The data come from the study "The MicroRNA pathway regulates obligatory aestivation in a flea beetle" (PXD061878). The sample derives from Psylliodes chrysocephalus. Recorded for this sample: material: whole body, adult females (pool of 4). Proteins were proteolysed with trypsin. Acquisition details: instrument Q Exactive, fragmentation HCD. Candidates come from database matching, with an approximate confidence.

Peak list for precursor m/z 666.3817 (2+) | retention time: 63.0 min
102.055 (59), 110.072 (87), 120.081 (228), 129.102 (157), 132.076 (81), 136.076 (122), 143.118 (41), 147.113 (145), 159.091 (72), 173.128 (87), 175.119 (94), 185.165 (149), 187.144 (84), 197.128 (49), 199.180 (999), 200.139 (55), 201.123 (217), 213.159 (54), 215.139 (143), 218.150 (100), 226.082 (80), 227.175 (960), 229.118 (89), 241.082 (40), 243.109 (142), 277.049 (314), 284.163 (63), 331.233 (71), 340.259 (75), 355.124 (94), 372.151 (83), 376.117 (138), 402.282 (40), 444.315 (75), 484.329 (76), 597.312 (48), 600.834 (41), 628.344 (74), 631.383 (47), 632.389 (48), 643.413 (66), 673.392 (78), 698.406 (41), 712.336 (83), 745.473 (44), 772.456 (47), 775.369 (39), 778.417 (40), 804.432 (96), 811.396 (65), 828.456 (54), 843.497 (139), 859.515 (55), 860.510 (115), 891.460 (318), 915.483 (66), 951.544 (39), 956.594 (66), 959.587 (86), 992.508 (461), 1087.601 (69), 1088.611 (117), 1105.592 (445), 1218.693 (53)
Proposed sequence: ILLTSMNDLLAK (99%)
PTMs: none
Formula: C59H106N14O18S
Calculated mass: 1330.7530 Da
Error: -3.1 ppm
Backbone bonds with an ion: 9 of 11
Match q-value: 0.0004
Protein: Heat shock protein 75 kDa, mitochondrial (PSYICH_LOCUS14607, A0A9P0D3U9)
Residues: 674-685
Precursor neutral mass: 1330.749 Da
Order taken from the database: N7-D8
Peaks accounted for:
102.055 59 n/a
110.072 87 n/a
120.081 228 n/a
129.102 157 y1-H2O
132.076 81 n/a
136.076 122 n/a
143.118 41 n/a
147.113 145 y1
159.091 72 n/a
173.128 87 n/a
175.119 94 n/a
185.165 149 n/a
187.144 84 internal LT-CO
197.128 49 internal LT-H2O
199.180 999 a2
200.139 55 y2-H2O
201.123 217 y2-NH3
213.159 54 n/a
215.139 143 internal LT
218.150 100 y2
226.082 80 n/a
227.175 960 b2
229.118 89 internal DL
241.082 40 n/a
243.109 142 n/a
277.049 314 n/a
284.163 63 n/a
331.233 71 y3
340.259 75 b3
355.124 94 n/a
372.151 83 n/a
376.117 138 n/a
402.282 40 n/a
444.315 75 y4
484.329 76 n/a
597.312 48 n/a
600.834 41 y11-H2O++
628.344 74 n/a
631.383 47 n/a
632.389 48 n/a
643.413 66 n/a
673.392 78 y6
698.406 41 n/a
712.336 83 n/a
745.473 44 n/a
772.456 47 n/a
775.369 39 n/a
778.417 40 n/a
804.432 96 y7
811.396 65 n/a
828.456 54 n/a
843.497 139 n/a
859.515 55 n/a
860.510 115 n/a
891.460 318 y8
915.483 66 n/a
951.544 39 n/a
956.594 66 n/a
959.587 86 n/a
992.508 461 y9
1087.601 69 n/a
1088.611 117 n/a
1105.592 445 y10
1218.693 53 n/a